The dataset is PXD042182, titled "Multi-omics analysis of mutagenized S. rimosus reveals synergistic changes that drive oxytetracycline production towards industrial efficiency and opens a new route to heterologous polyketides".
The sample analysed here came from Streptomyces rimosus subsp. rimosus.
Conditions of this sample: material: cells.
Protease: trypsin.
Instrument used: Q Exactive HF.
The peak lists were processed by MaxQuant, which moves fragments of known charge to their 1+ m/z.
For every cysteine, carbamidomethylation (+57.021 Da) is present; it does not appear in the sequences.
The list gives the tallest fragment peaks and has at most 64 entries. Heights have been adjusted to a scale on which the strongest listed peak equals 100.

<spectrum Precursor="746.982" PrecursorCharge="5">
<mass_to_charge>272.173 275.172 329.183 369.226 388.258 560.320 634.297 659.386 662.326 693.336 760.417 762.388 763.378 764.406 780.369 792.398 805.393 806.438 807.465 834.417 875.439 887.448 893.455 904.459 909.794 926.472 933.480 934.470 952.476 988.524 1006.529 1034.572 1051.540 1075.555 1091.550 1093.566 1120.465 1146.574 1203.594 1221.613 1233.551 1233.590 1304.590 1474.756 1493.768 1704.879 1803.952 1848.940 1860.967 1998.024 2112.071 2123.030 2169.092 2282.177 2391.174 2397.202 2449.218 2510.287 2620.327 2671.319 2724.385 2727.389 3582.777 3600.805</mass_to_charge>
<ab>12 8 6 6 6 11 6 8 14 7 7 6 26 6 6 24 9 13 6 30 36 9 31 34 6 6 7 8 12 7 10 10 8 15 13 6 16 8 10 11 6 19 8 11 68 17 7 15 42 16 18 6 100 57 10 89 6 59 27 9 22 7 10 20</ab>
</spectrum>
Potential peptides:
* IQEQHGVTLSQLDIGGGHGVAYRPGEAAMDIAALGAK: good
Mods: none
Elemental formula: C161H260N48O52S
Theoretical neutral mass: 3729.8897 Da
Intensity explained: 56%
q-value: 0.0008
From protein: Diaminopimelate decarboxylase (lysA2, A0ABY3Z1W7)
Position in protein: 262-298
Species: Streptomyces rimosus
Annotation: y3 at 275.172, y4 at 388.258, y17 at 1704.879, y18 at 1803.952, y19 at 1860.967, y20 at 1998.024, y22 at 2112.071, y23 at 2169.092, y24 at 2282.177, y25 at 2397.202, y26 at 2510.287, b6 at 693.336, b7 at 792.398, b8 at 893.455, b9 at 1006.529, b10 at 1093.566, b32+++ at 1091.550, y27-H2O at 2620.327, y36-NH3 at 3600.805, b8-H2O at 875.439, b9-H2O at 988.524, b10-H2O at 1075.555, a7 at 764.406, prec++++ at 933.480, LSQ internal at 329.183